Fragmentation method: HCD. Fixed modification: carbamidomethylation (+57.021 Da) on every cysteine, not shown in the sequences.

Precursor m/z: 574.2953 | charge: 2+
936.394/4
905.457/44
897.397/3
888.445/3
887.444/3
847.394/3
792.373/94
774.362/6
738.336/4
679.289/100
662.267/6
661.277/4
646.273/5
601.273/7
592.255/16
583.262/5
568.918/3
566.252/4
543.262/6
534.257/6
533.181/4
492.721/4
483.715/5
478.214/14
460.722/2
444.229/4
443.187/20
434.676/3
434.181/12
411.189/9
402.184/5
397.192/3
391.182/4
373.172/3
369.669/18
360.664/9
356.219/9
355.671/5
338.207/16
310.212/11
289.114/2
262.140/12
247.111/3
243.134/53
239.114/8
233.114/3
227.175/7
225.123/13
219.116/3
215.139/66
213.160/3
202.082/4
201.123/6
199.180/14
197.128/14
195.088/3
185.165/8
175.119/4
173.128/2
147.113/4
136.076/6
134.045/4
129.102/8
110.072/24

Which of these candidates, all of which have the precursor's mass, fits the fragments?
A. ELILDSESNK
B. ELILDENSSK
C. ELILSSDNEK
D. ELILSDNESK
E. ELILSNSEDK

Selected: E, ELILSNSEDK. Matched b and y ions stand at 7 for A, 6 for B, 7 for C, 7 for D and 10 for E.

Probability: 99%
Peak labels:
147.113 y1+
262.140 y2+
391.182 y3+
478.214 y4+
592.255 y5+
679.289 y6+
792.373 y7+
905.457 y8+
243.134 b2+
356.219 b3+
129.102 y1-H2O+
373.172 y3-H2O+
661.277 y6-H2O+
662.267 y6-NH3+
774.362 y7-H2O+
887.444 y8-H2O+
444.229 y8-H2O++
225.123 b2-H2O+
338.207 b3-H2O+
215.139 a2+
173.128 internal LS-CO
199.180 internal LI-CO
201.123 internal LS
202.082 internal SN
227.175 internal LI
289.114 internal SNS
888.445 y8-H2O+ M+1